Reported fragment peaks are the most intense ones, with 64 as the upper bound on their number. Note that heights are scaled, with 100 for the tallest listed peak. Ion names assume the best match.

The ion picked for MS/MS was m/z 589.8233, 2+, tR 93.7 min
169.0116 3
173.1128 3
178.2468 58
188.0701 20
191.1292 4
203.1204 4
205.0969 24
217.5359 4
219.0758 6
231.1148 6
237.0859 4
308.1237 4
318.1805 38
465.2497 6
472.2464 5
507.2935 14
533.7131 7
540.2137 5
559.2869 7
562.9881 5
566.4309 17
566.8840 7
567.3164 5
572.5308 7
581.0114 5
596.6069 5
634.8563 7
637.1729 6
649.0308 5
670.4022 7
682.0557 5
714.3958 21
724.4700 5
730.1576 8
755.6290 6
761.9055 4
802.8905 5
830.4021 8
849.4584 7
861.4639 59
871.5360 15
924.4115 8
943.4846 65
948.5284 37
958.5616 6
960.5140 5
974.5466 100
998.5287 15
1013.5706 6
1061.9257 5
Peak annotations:
203.1204,a2
205.0969,y1
231.1148,b2
318.1805,y2
465.2497,y3
714.3958,b6
849.4584,y6
861.4639,b7
948.5284,y7
974.5466,b8
Peptide call: MVVDRLFLW
Reliability: very strong, 99%
Modifications: none
Monoisotopic mass: 1177.6318 Da
Share of listed intensity explained: 44%
Precursor neutral mass: 1177.632 Da

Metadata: Organism: Homo sapiens. The sample: material: CD34-enriched hematopoietic progenitor cells from mobilized blood; clinical group: benign (no hematological malignancy); extract: HLA class I peptides (W6/32 immunoaffinity); method: nano-LC-MS/MS, Orbitrap Fusion Lumos, CID, positive. Protease digestion: not performed. Peptides were fragmented with CID.